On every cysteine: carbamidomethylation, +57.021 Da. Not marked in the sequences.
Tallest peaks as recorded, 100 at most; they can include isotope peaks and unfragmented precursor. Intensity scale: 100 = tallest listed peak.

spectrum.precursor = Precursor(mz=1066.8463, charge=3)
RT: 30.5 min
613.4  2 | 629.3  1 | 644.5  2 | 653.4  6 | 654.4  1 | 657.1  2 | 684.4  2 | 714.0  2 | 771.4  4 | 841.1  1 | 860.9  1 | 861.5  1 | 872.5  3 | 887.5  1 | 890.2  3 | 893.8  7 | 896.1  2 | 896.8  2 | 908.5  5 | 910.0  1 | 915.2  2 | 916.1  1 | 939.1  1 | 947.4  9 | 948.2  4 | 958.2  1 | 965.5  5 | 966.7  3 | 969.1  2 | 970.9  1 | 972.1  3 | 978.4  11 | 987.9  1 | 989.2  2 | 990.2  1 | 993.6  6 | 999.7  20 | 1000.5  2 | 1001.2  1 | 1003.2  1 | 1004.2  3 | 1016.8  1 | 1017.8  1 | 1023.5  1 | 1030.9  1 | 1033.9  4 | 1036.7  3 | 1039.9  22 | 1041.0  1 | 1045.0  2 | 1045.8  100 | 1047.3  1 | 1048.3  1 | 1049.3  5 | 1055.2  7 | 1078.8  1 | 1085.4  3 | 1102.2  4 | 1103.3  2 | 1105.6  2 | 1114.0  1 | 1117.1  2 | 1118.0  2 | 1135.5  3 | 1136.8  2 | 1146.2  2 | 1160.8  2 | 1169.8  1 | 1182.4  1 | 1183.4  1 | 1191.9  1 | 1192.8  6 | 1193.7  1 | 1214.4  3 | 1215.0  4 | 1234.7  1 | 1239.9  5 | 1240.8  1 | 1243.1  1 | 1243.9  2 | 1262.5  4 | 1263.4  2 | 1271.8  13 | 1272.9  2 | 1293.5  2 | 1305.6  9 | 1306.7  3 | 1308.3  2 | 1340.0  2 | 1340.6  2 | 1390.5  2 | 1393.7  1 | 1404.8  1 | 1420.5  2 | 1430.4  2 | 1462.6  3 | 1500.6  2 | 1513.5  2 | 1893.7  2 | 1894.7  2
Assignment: SDSTEHGFQLCKQM(ox)LDLGGLGHSASLHTR
Confidence in the match: 0.99
Other possibilities: none close
Modifications: oxidation on M14; Theoretical neutral mass: 3197.4982 Da; Mass error: +5.9 ppm; Matched intensity: 37%; Bond coverage: 15 of 28; Protein: Aldehyde-alcohol dehydrogenase (C8U37_1337, A0A2T5I843); Position in protein: 360-388; Protein's organism: Trichococcus patagoniensis; Precursor neutral mass: 3197.517 Da
Assignments:
mz,ion
613.4,y5
684.4,y6
771.4,y7
908.5,y8
965.5,y9
1135.5,y11
1192.8,y12
1305.6,y13
653.4,y13^2
1420.5,y14
1049.3,y19^2
1271.8,y23^2
999.7,y27^3
989.2,b9
1262.5,b11
1390.5,b12
1893.7,b16
1004.2,b17^2
1146.2,b21^2
1293.5,b24^2
1039.9,y19-H2O^2
1085.4,b10-NH3
1500.6,b13-H2O
947.4,b16^2 or y9-H2O
990.2,b9 iso1
1193.7,y12 iso1
1263.4,b11 iso1
1306.7,y13 iso1
1894.7,b16 iso1

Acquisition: Derived from Trichococcus patagoniensis. Conditions of this sample: strain: DSM 18806T; material: cells; treatment: growth at 30 °C; extract: French press lysate, in-gel tryptic digest; fraction: gel slice a. Protease used: trypsin. Note that the data were acquired on LTQ Orbitrap with CID fragmentation. The fragment scans are low resolution (about ±0.5 m/z).